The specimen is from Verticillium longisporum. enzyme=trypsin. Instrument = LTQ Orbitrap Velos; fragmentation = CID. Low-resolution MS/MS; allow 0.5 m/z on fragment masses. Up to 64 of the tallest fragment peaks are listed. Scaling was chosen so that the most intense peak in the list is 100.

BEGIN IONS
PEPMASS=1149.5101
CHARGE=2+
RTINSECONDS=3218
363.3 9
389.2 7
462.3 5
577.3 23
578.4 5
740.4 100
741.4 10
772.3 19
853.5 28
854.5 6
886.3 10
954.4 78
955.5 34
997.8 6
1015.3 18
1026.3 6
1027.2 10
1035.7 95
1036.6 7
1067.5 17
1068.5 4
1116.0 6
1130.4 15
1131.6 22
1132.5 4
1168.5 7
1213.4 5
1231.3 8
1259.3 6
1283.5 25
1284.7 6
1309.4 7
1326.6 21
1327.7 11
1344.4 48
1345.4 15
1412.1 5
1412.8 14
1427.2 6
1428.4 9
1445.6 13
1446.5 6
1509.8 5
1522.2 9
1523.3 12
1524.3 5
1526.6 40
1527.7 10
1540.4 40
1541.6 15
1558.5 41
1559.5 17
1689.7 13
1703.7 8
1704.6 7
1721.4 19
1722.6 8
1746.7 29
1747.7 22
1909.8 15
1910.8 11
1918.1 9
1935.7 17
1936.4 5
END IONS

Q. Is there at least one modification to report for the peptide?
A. Yes, the following: carbamidomethylation on C3.

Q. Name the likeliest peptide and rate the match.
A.
  DIC[Carbamidomethyl]YGYNEDTLTIYDVTDK: secure, 99%

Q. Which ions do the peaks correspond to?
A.
740.4 y6
1035.7 y17^2
954.4 y8
1344.4 b11
1558.5 b13
1526.6 y13
955.5 y8 M+1
1746.7 y15
853.5 y7
1283.5 y11
577.3 y5
1747.7 y15 M+1
1326.6 b11-18
772.3 b6
1015.3 b8
1935.7 b16
1067.5 y9
1559.5 b13 M+1
1909.8 y16
1130.4 b9
1345.4 b11 M+1
1412.8 y12
1689.7 y14
1445.6 b12
1910.8 y16 M+1
1327.7 b11-18 M+1
741.4 y6 M+1
1527.7 y13 M+1
886.3 b7
363.3 y3
1428.4 b12-17
1703.7 b14-18
1231.3 b10
389.2 b3
1168.5 y10
1026.3 y17-18^2
1446.5 b12 M+1
854.5 y7 M+1
1284.7 y11 M+1
578.4 y5 M+1
462.3 y4
1213.4 b10-18
1068.5 y9 M+1

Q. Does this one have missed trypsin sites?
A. There are none.

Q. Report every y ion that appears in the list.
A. y3, y4, y5, y6, y7, y8, y9, y10, y11, y12, y13, y14, y15, y16 and y17.

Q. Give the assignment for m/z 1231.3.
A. m/z 1231.3 is labelled b10, which refers to the first 10 residues (DICYGYNEDT), charge 1+.